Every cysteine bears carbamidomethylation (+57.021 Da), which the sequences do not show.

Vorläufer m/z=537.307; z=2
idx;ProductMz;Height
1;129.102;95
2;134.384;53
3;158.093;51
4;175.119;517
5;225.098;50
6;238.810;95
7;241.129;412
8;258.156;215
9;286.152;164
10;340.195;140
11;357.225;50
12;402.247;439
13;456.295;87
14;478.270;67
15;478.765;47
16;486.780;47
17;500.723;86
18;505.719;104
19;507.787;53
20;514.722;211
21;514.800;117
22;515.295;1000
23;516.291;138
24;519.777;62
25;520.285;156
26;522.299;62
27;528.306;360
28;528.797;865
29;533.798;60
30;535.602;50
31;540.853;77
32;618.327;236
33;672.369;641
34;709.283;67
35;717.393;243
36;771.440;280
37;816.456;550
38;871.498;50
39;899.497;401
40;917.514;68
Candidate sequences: {"TRVVSEVQR": "99%"}
Formula: C44H80N16O15
Calculated monoisotopic mass: 1072.5989 Da
Matched intensity: 69%
Neutral mass: 1072.599 Da
Interpreted peaks: 528.797 parent-17^2, 672.369 b(6), 816.456 y(7), 175.119 y(1), 402.247 y(3), 241.129 b(2)-17, 899.497 b(8), 528.306 parent-18^2, 771.440 b(7), 717.393 y(6), 618.327 y(5), 258.156 b(2), 286.152 y(2)-17, 340.195 b(3)-17, 456.295 b(4), 478.270 y(8)-17^2, 158.093 y(1)-17, 871.498 a(8), 357.225 b(3), 486.780 y(8)^2

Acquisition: Sample details: run type: standard. Fragmentation = HCD. No biological sample was used; the peptides were synthesised.